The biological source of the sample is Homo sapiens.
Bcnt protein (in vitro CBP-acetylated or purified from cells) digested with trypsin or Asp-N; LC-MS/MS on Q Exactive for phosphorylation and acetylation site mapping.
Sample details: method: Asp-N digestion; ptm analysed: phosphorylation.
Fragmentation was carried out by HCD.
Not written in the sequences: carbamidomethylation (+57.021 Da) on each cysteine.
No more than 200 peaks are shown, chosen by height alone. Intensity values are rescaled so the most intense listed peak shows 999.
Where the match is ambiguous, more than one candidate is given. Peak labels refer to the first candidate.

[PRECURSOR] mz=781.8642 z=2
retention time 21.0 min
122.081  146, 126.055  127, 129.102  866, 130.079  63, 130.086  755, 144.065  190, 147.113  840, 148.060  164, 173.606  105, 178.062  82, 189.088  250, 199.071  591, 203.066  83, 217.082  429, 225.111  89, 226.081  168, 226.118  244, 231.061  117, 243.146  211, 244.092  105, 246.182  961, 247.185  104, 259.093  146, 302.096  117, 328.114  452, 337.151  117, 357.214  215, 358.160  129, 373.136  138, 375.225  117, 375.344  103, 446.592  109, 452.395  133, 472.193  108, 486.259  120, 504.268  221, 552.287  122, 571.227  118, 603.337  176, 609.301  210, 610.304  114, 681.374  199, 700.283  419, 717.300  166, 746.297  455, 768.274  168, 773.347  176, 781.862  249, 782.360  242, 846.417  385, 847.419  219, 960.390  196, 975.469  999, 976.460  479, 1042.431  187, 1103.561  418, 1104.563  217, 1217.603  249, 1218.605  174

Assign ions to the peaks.
- y(1), 147.11
- y(2), 246.18
- y(3), 375.23
- y(4), 504.27
- y(5), 603.34
- y(7), 846.42
- y(8), 975.47
- y(9), 1103.56
- y(9)++, 552.29
- y(10), 1217.60
- y(10)++, 609.30
- b(2), 217.08
- b(6), 717.30
- b(8), 960.39
- y(1)-H2O, 129.10
- y(1)-NH3, 130.09
- y(3)-H2O, 357.21
- y(4)-H2O, 486.26
- b(2)-H2O, 199.07
- b(3)-H2O, 328.11
- b(6)-NH3, 700.28
- b(8)-NH3++, 472.19
- b(9)-NH3, 1042.43
- a(2), 189.09
- prec-NH3++, 773.35
- prec++, 781.86
- EN-H2O internal, 226.08
- NK internal, 243.15
- EN internal, 244.09
- EE internal, 259.09
- EVE internal, 358.16
- ENE internal, 373.14
- y(2) iso1, 247.19
- prec++ iso1, 782.36
- y(7) iso1, 847.42
- y(9) iso1, 1104.56
- y(10) iso1, 1218.61

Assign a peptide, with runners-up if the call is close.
{"DTENKENEVEEVK": "99%"}